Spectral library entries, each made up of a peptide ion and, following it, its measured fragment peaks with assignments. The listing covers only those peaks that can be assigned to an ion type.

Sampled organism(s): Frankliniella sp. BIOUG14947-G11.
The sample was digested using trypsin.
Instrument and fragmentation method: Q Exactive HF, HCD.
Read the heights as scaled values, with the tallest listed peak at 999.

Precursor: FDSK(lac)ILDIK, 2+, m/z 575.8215
[120.08, 999] = immonium F
[129.10, 154] = y1-H2O+
[130.09, 99] = y1-NH3+
[147.11, 255] = y1+
[235.11, 280] = a2+
[242.18, 70] = y2-H2O+
[260.20, 464] = y2+
[263.10, 270] = b2+
[270.15, 58] = SK(lac)-H2O internal
[288.15, 115] = SK(lac) internal
[350.13, 72] = b3+
[375.22, 178] = y3+
[401.24, 81] = SK(lac)I internal
[488.31, 205] = y4+
[532.24, 105] = b4-H2O+
[601.39, 256] = y5+
[801.51, 79] = y6+
[888.54, 424] = y7+
[1003.57, 249] = y8+
How sure: 90%